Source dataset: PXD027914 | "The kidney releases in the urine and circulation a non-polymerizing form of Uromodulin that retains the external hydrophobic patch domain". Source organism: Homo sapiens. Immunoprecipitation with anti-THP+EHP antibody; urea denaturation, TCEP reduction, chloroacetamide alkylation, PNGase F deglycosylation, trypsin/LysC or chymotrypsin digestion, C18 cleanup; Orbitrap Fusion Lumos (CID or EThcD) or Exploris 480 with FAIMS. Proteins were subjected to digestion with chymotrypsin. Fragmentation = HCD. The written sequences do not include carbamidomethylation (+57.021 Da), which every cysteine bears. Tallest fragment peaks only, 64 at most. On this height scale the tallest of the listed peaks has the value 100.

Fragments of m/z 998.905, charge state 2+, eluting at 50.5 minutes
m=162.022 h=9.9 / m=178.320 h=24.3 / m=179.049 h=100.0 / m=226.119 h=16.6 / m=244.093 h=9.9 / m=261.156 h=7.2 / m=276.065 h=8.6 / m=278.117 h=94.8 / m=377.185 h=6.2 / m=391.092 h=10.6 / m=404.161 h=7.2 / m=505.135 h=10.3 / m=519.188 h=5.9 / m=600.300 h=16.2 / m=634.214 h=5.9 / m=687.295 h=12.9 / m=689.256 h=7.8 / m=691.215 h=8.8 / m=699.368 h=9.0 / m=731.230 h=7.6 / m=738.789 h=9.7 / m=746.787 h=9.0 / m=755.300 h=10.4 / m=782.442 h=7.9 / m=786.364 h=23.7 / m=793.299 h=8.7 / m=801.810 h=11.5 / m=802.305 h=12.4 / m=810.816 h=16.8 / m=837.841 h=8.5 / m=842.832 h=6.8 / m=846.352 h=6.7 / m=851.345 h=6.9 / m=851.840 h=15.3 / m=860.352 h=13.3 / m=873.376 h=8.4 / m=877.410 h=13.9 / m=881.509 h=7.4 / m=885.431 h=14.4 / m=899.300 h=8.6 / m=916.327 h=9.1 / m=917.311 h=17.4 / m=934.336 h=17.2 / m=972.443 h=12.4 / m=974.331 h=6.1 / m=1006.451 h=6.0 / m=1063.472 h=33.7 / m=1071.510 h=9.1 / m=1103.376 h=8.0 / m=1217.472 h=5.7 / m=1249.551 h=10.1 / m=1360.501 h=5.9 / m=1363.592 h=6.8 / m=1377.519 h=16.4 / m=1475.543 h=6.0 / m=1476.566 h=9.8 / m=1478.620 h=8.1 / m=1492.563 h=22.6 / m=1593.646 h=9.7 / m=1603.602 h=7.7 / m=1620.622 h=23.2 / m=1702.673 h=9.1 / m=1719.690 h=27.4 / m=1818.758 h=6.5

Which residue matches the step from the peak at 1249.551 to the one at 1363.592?
The two peaks differ by 114.041; this matches asparagine (N), residue mass 114.043.

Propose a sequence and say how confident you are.
GSVCDDNWGEKEDQVVC
How sure: secure

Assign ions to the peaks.
179.049 (y(1)); 226.119 (b(3)-H2O); 244.093 (internal DQ); 276.065 (internal CD); 278.117 (y(2)); 377.185 (y(3)); 391.092 (internal CDD); 404.161 (b(4)); 505.135 (internal CDDN); 519.188 (b(5)); 634.214 (b(6)); 731.230 (b(7)-NH3); 746.787 (b(13) 2+); 801.810 (b(14)-H2O 2+); 802.305 (b(14)-NH3 2+); 810.816 (b(14) 2+); 851.345 (b(15)-H2O 2+); 851.840 (b(15)-NH3 2+); 860.352 (b(15) 2+); 877.410 (y(7)); 916.327 (b(8)-H2O); 917.311 (b(8)-NH3); 934.336 (b(8)); 974.331 (b(9)-NH3); 1006.451 (y(8)); 1063.472 (y(9)); 1103.376 (b(10)-NH3); 1249.551 (y(10)); 1360.501 (b(12)-NH3); 1363.592 (y(11)); 1475.543 (b(13)-NH3); 1478.620 (y(12)); 1492.563 (b(13)); 1593.646 (y(13)); 1603.602 (b(14)-NH3); 1620.622 (b(14)); 1702.673 (b(15)-NH3); 1719.690 (b(15)); 1818.758 (b(16))